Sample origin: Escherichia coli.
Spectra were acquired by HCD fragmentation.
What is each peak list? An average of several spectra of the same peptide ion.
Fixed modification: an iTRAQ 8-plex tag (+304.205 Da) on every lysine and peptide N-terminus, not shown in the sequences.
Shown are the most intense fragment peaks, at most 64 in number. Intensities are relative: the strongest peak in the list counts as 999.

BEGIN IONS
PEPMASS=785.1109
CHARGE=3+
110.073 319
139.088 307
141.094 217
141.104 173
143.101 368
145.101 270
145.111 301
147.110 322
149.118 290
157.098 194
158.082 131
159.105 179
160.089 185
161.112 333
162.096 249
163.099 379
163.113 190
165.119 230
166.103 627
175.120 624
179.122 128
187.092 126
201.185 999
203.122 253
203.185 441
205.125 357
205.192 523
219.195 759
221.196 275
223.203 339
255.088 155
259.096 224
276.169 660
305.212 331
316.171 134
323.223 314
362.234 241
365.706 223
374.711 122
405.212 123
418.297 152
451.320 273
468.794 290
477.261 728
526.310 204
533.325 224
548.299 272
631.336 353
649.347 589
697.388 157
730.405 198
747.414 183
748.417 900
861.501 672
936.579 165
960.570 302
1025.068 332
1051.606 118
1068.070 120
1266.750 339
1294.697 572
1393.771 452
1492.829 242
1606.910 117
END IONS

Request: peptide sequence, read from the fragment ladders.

The neutral mass of the precursor (m/z 785.1109, 3+) is 2352.311 Da.

Starting from water plus a proton (19.018), the y series reads from the C-terminus:
y1 175.120: +156.102 = R
y2 276.169: +101.049 = T
y3 405.212: +129.043 = E
y5 936.579: +531.367 = possibly K(+304.21) + V (order not shown)
y6 1051.606: +115.027 = D
y(n) 1294.697: +243.091 = possibly D + Q, or E + N, or G + W (order not shown)
y(n) 1393.771: +99.074 = V
y(n) 1492.829: +99.058 = V
Between the last y ion and the whole peptide (MH+): 860.49 = residues left unassigned

From a start of one proton (1.007), the b ions read from the N-terminal end:
b1 362.234: +361.227 = G with the terminal +304.21
b2 477.261: +115.027 = D
b3 548.299: +71.038 = A
b4 649.347: +101.048 = T
b5 748.417: +99.070 = V
b6 861.501: +113.084 = L/I
b7 960.570: +99.069 = V

Reading, N- to C-terminus: GDATVLVV[243.091 Da]D[531.367 Da]ETR (unresolved stretches are given as masses). L = Leu or Ile.

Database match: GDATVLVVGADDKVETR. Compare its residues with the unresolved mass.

GAD weighs 243.086, for the gap of 243.091.
K(itraq8)V weighs 531.369, for the gap of 531.367.
The peptide's calculated mass is 2352.311 Da.

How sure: 0.99
Annotated peaks: 175.12 y1, 276.17 y2, 305.21 tag ion, 362.23 b1, 405.21 y3, 468.79 y5 2+, 477.26 b2, 526.31 y6 2+, 548.30 b3, 631.34 b4-H2O, 649.35 b4, 697.39 y10 2+, 730.41 b5-H2O, 748.42 b5, 861.50 b6, 936.58 y5, 960.57 b7, 1051.61 y6, 1294.70 y9, 1393.77 y10, 1492.83 y11